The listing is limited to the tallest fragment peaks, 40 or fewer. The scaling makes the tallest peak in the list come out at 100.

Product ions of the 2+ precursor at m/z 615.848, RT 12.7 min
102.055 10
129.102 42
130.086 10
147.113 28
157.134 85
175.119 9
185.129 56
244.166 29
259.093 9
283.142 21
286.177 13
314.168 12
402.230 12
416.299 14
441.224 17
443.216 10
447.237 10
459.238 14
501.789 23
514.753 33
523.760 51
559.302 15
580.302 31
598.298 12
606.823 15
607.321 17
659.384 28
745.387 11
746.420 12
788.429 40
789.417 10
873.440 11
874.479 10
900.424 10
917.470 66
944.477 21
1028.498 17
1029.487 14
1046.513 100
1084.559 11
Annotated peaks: 147.113 (y1 +K); 746.420 (y6); 874.479 (y7 +Q); 501.789 (y8^2+ +K); 559.302 (y9^2+ +D); 129.102 (y1-H2O); 130.086 (y1-NH3)
First choice: LDKQKWDAVK, probability 90%
Modified residues: none | Chemical formula: C56H91N15O16 | Intensity explained: 15% | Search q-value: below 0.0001 | Protein match: Cytochrome c oxidase accessory protein CcoG (Celly_2053, F0REA0) | Residues: 139-148 | Taxon: Cellulophaga lytica | Order taken from the database: K5-V9

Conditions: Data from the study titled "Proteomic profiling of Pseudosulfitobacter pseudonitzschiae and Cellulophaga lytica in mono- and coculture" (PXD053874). Organisms in this study: Cellulophaga lytica and Pseudosulfitobacter pseudonitzschiae. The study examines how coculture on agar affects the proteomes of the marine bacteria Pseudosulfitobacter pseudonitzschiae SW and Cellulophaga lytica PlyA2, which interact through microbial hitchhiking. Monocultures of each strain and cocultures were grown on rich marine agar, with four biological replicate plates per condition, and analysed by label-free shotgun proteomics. The sample: material: cells from agar colonies; medium: RMAR agar (1.2% agar). Protein digestion was performed with trypsin. Instrument: Orbitrap Exploris 480 (fragmentation by HCD).